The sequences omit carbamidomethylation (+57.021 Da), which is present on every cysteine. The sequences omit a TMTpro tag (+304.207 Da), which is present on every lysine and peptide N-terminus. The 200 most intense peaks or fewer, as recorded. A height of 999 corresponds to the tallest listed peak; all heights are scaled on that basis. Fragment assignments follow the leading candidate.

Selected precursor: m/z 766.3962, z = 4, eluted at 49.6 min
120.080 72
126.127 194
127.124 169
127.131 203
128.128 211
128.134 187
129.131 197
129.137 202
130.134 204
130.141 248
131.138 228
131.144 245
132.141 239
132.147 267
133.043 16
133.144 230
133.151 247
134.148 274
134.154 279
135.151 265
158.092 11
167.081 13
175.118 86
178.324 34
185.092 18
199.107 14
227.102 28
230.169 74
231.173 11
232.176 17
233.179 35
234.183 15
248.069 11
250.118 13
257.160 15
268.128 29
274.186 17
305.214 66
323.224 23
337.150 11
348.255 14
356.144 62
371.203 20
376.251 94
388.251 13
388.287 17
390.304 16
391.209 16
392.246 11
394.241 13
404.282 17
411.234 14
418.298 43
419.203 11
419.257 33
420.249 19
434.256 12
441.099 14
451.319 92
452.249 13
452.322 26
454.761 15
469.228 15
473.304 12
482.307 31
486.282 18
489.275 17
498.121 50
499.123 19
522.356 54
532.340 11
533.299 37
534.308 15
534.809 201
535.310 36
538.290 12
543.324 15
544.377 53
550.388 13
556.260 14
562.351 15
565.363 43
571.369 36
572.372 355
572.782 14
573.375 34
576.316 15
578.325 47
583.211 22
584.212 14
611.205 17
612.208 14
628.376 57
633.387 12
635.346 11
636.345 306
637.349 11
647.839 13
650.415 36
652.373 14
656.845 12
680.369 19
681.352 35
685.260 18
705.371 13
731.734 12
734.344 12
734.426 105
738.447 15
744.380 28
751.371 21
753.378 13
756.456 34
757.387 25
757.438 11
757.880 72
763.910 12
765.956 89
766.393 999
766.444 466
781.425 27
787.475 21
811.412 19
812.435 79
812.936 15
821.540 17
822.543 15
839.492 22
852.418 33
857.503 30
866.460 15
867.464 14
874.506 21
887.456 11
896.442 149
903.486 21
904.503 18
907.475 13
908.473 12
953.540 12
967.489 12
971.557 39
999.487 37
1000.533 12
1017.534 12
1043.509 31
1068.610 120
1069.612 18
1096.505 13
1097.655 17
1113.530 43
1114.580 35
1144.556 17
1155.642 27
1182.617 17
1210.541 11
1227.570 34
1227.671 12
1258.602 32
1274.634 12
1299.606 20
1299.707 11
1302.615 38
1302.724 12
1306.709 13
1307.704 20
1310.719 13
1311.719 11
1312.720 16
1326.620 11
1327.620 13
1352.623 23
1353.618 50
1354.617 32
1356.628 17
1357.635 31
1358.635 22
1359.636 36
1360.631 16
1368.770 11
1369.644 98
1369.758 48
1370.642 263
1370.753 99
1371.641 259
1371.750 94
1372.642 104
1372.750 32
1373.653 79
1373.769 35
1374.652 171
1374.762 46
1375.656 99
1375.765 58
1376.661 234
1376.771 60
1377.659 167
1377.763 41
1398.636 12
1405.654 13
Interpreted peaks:
mz,ion
451.319,y1
522.356,y2
650.415,y3
787.475,y4
394.241,y4²⁺
874.506,y5
971.557,y6
486.282,y6²⁺
1068.610,y7
534.809,y7²⁺
1155.642,y8
578.325,y8²⁺
763.910,y11²⁺
812.435,y12²⁺
896.442,y22³⁺
376.251,b1
473.304,b2
572.372,b3
756.456,b5
857.503,b6
1017.534,b7
633.387,y3-NH3
953.540,y6-H2O
738.447,b5-H2O
839.492,b6-H2O
1274.634,b10-H2O
348.255,a1
544.377,a3
766.393,parent⁴⁺
356.144,PEE internal
419.203,PPSH internal
469.228,PEEL internal
556.260,PEELS internal
120.080,imm. F
133.043,imm. C(cam)
305.214,cleaved tag
126.127,reporter
127.124,reporter
127.131,reporter
128.128,reporter
128.134,reporter
129.131,reporter
129.137,reporter
130.134,reporter
130.141,reporter
131.138,reporter
131.144,reporter
132.141,reporter
132.147,reporter
133.144,reporter
133.151,reporter
134.148,reporter
134.154,reporter
135.151,reporter
452.322,y1 M+1
535.310,y7²⁺ M+1
573.375,b3 M+1
812.936,y12²⁺ M+1
1069.612,y7 M+1
Interpretation: APVPSTCSSTFPEELSPPSHQAK (high, 99%)
Chemical formula: C122[13C]14H214N30[15N]4O43S
Theoretical neutral mass: 3061.5676 Da
Mass error: -3.9 ppm
Cleavages seen: 16 of 22
Source protein: Nuclear mitotic apparatus protein 1 (NUMA1, Q14980)
Protein's organism: Homo sapiens
Observed mass: 3061.556 Da
Residues whose order the peaks leave open: P4-S5, S8-F11, E13-L15

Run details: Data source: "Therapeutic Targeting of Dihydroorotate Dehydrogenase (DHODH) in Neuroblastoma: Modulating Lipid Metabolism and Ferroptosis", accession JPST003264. This sample is of Homo sapiens origin. Experimental condition: strain: SK-N-BE(2)C; material: cells; medium: DMEM with 10% fetal bovine serum; mixed conditions: Regorafenib vs DMSO vehicle, DHODH shRNA knockdown vs LacZ control; fraction: fraction 7. Digest: trypsin. The measurements used Orbitrap Fusion Lumos as the mass spectrometer and HCD for fragmentation.